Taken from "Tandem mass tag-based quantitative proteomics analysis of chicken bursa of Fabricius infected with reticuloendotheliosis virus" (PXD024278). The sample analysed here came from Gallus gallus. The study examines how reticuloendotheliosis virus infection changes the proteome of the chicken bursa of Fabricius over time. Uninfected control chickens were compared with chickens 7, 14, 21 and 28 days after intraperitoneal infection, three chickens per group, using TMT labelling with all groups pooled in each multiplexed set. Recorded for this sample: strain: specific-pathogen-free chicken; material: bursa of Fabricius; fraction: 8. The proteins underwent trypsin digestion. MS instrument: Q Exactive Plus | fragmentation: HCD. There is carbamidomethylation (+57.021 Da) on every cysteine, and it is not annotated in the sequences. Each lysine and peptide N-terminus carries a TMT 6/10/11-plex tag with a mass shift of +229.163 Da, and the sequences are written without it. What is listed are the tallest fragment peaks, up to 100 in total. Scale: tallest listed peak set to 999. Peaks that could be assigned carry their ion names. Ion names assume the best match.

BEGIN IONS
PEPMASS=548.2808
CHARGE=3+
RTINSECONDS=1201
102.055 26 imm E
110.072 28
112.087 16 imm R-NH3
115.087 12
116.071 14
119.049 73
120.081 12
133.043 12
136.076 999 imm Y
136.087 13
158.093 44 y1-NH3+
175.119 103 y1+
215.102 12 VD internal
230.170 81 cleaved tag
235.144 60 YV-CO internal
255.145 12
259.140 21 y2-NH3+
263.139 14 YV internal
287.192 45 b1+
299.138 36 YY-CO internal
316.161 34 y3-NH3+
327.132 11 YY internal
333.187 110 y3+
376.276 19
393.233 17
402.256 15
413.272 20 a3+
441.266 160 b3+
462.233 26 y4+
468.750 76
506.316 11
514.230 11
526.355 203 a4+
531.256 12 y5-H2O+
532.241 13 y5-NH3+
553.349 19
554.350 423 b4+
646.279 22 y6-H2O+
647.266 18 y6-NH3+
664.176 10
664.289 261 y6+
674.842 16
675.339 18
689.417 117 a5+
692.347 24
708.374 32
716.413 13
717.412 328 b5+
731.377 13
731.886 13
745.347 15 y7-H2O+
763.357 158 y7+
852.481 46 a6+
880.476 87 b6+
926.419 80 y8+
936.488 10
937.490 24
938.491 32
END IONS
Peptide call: GPGLYYVDSEGTR, secure
Molecular formula: C70[13C]4H112N17[15N]O24 | Calculated mass: 1641.8201 Da | Mass error: +0.3 ppm | Bond coverage: 9 of 12 | Species: Gallus gallus | Precursor neutral mass: 1641.821 Da | Order not fixed by the main ion series: P2-G3, D8-S9, G11-T12